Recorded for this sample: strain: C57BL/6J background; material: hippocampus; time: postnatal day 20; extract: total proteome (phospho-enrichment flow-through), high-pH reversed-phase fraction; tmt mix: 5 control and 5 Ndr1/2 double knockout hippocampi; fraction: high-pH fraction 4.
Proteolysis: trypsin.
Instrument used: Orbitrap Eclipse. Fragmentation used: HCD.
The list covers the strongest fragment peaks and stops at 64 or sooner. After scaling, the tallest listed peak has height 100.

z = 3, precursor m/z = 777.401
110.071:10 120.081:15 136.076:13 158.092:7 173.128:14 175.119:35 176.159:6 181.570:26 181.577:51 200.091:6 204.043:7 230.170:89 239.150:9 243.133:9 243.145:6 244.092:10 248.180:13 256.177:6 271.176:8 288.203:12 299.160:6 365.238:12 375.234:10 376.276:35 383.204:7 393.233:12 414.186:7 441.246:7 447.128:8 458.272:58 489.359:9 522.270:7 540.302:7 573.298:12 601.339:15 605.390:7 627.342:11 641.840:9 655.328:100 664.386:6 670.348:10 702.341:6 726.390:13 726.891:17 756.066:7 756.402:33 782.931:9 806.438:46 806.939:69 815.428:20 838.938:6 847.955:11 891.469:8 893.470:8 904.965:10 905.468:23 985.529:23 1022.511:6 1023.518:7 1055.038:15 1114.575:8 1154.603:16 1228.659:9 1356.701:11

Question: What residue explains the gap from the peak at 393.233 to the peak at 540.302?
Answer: The observed gap, 147.069, agrees with the residue mass of phenylalanine (F), 147.068.

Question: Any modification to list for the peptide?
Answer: Yes. To be listed: a TMT 6/10/11-plex tag on the N-terminus and oxidation on M14.

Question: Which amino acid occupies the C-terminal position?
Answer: Arginine (R)

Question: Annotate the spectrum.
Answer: {"y1": 175.119, "y2": 288.203, "y3": 375.234, "y4": 522.270, "b1": 393.233, "b2": 540.302, "b3": 655.328, "b10²⁺": 726.390, "b11²⁺": 782.931, "b13²⁺": 904.965, "y1-NH3": 158.092, "y2-NH3": 271.176, "y4-CH4SO": 458.272, "y5-CH4SO": 573.298, "y7-CH4SO": 815.428, "y9-CH4SO": 985.529, "y10-CH4SO": 1114.575, "y12-CH4SO": 1356.701, "y12-NH3²⁺": 702.341, "b5-NH3": 893.470, "b6-NH3": 1022.511, "b12-NH3²⁺": 838.938, "a1": 365.238, "parent-CH4SO³⁺": 756.066, "imm F": 120.081, "imm Y": 136.076, "tag ion": 230.170, "b10²⁺+i": 726.891, "b6-NH3+i": 1023.518}

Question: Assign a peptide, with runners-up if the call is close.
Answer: (+229.16)-YFDVRELEGLLEDM(+15.99)SIR
Probability: 99%

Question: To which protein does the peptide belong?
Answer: Transport and Golgi organization protein 1 homolog (Mia3, Q8BI84), residues 923 to 939.